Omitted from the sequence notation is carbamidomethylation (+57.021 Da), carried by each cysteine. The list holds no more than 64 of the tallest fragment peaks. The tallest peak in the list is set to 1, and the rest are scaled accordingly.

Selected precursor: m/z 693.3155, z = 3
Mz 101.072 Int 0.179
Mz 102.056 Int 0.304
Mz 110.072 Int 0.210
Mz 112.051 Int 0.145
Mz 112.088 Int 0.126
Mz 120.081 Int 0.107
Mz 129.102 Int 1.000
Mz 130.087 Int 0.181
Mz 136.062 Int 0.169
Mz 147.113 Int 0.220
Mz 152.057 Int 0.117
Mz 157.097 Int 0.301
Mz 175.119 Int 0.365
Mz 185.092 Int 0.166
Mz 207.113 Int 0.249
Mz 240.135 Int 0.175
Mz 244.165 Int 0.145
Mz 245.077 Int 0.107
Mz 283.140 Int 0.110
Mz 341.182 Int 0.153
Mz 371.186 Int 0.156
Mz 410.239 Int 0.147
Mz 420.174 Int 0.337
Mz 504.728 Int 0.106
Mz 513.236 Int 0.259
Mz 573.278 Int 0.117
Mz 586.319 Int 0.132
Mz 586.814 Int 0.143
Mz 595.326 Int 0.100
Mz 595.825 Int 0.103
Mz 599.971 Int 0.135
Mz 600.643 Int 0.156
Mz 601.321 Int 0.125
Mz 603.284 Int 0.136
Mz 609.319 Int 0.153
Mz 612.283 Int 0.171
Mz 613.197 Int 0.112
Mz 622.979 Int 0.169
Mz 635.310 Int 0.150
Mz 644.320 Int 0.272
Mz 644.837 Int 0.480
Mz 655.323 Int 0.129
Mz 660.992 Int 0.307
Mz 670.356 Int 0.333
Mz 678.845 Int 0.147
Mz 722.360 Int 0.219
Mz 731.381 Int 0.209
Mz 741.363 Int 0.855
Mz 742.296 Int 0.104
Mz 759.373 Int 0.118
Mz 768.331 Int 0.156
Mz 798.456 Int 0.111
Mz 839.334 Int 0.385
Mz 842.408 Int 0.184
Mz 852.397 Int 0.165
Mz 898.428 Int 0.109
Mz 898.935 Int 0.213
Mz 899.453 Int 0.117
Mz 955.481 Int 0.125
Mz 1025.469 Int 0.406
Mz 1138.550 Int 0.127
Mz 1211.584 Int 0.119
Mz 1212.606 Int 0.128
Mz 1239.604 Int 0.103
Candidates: {"SPPREGSQGELTPANS(+79.97)QSR": 0.70, "SPPREGSQGELTPANSQS(+79.97)R": 0.25}
Too few site-determining ions to place the modification firmly.
Source protein: COP9 signalosome complex subunit 1 (GPS1, Q13098) | Location: 468-486 | Species: Homo sapiens | Neutral mass: 2076.925 Da
Assignments for the leading candidate:
Mz 101.072 Int 0.179 = immonium Q
Mz 102.056 Int 0.304 = immonium E
Mz 110.072 Int 0.210 = none
Mz 112.051 Int 0.145 = none
Mz 112.088 Int 0.126 = immonium R-NH3
Mz 120.081 Int 0.107 = none
Mz 129.102 Int 1.000 = none
Mz 130.087 Int 0.181 = none
Mz 136.062 Int 0.169 = none
Mz 147.113 Int 0.220 = none
Mz 152.057 Int 0.117 = none
Mz 157.097 Int 0.301 = a2
Mz 175.119 Int 0.365 = y1
Mz 185.092 Int 0.166 = b2
Mz 207.113 Int 0.249 = none
Mz 240.135 Int 0.175 = none
Mz 244.165 Int 0.145 = none
Mz 245.077 Int 0.107 = none
Mz 283.140 Int 0.110 = internal-PAN
Mz 341.182 Int 0.153 = none
Mz 371.186 Int 0.156 = y7-H3PO4 2+
Mz 410.239 Int 0.147 = none
Mz 420.174 Int 0.337 = y7 2+
Mz 504.728 Int 0.106 = b10-NH3 2+
Mz 513.236 Int 0.259 = b10 2+
Mz 573.278 Int 0.117 = y5-H3PO4
Mz 586.319 Int 0.132 = none
Mz 586.814 Int 0.143 = none
Mz 595.326 Int 0.100 = none
Mz 595.825 Int 0.103 = none
Mz 599.971 Int 0.135 = none
Mz 600.643 Int 0.156 = none
Mz 601.321 Int 0.125 = none
Mz 603.284 Int 0.136 = none
Mz 609.319 Int 0.153 = none
Mz 612.283 Int 0.171 = none
Mz 613.197 Int 0.112 = none
Mz 622.979 Int 0.169 = none
Mz 635.310 Int 0.150 = y12-H3PO4 2+
Mz 644.320 Int 0.272 = y6-H3PO4
Mz 644.837 Int 0.480 = none
Mz 655.323 Int 0.129 = internal-PREGSQ
Mz 660.992 Int 0.307 = none
Mz 670.356 Int 0.333 = none
Mz 678.845 Int 0.147 = none
Mz 722.360 Int 0.219 = none
Mz 731.381 Int 0.209 = none
Mz 741.363 Int 0.855 = y7-H3PO4
Mz 742.296 Int 0.104 = y6
Mz 759.373 Int 0.118 = none
Mz 768.331 Int 0.156 = none
Mz 798.456 Int 0.111 = none
Mz 839.334 Int 0.385 = y7
Mz 842.408 Int 0.184 = y8-H3PO4
Mz 852.397 Int 0.165 = none
Mz 898.428 Int 0.109 = y17-H3PO4 2+
Mz 898.935 Int 0.213 = y17-H3PO4 2+ M+1
Mz 899.453 Int 0.117 = none
Mz 955.481 Int 0.125 = none
Mz 1025.469 Int 0.406 = b10
Mz 1138.550 Int 0.127 = b11
Mz 1211.584 Int 0.119 = none
Mz 1212.606 Int 0.128 = none
Mz 1239.604 Int 0.103 = b12

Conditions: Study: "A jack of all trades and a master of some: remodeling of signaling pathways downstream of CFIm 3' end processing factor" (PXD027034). Organism of origin: Homo sapiens. Mass spectrometer: Q Exactive HF.